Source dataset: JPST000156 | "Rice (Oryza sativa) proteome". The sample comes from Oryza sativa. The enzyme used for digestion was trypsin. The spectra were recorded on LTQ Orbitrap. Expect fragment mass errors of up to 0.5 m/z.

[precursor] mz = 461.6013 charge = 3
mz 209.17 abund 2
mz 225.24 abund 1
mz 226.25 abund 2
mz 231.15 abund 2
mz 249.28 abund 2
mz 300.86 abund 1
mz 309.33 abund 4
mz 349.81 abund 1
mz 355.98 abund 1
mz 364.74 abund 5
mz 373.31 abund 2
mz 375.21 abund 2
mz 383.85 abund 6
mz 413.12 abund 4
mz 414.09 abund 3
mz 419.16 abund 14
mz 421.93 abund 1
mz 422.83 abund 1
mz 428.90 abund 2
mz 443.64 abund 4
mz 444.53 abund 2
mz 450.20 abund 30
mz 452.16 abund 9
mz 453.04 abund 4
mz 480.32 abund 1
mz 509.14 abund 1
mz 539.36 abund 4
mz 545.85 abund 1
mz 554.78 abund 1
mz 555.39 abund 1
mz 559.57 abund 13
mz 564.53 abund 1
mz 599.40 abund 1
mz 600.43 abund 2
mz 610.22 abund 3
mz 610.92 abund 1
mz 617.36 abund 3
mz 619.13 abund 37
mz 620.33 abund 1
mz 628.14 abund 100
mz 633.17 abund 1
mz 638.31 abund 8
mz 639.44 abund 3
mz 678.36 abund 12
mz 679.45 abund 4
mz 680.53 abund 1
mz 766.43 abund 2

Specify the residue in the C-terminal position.
K, that is, lysine.

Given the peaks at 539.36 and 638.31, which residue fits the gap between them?
That is a gap of 98.95, so it matches valine (V) (residue mass 99.07).

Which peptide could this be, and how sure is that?
  KHTLHKVTQYK (confidence 0.99)

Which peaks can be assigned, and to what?
309.33 (b_5++); 383.85 (y_6++); 419.16 (y_10+++); 452.16 (y_7++); 539.36 (y_4); 559.57 (y_9++); 617.36 (b_5); 619.13 (b_10++); 628.14 (y_10++); 638.31 (y_5); 639.44 (y_5 M+1)

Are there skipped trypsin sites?
2, located after K1 and K6.

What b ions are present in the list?
b5 and b10.